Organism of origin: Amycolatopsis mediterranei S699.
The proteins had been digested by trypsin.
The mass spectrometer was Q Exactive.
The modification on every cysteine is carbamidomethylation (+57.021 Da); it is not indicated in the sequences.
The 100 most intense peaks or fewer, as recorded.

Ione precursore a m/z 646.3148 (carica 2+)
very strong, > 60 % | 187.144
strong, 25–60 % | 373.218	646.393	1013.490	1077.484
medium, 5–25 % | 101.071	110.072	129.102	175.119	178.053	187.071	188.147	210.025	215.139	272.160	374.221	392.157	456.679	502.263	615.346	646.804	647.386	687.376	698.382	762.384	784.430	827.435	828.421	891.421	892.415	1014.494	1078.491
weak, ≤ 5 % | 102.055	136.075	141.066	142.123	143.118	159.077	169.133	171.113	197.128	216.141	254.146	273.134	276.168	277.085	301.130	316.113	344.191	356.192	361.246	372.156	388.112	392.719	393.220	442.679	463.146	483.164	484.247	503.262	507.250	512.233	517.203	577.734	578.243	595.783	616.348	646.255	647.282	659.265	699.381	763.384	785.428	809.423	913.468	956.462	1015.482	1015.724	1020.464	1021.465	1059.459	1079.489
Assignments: {"175.12": "y1 +R", "276.17": "y2 +T", "373.22": "y3 +P", "502.26": "y4 +E", "615.35": "y5 +L", "762.38": "y6 +M[Oxidation]", "891.42": "y7 +E", "1020.46": "y8 +E", "1077.48": "y9 +G", "595.78": "y10++ +L", "215.14": "b2 +TL", "272.16": "b3 +G", "356.19": "y3-NH3", "484.25": "y4-H2O", "698.38": "y6-CH4SO", "956.46": "y8-CH4SO", "1013.49": "y9-CH4SO", "1059.46": "y9-H2O", "197.13": "b2-H2O", "254.15": "b3-H2O", "512.23": "b5-H2O", "659.27": "b6-H2O", "187.14": "a2", "143.12": "int. LG-CO", "159.08": "int. GE-CO", "171.11": "int. LG", "187.07": "int. GE", "277.09": "int. EM[Oxidation]", "316.11": "int. GEE", "463.15": "int. GEEM[Oxidation]", "102.06": "immonium E", "188.15": "a2 iso1", "216.14": "b2 iso1", "374.22": "y3 iso1", "503.26": "y4 iso1", "616.35": "y5 iso1", "699.38": "y6-CH4SO iso1", "763.38": "y6 iso1", "1014.49": "y9-CH4SO iso1", "1021.47": "y8 iso1", "1078.49": "y9 iso1", "1079.49": "y9 iso2"}
Possible identities:
#1 TLGEEM[Oxidation]LEPTR (very high, 99%)
Mods: oxidation on M6; Formula: C53H90N14O21S; Precursor mass error: +1.9 ppm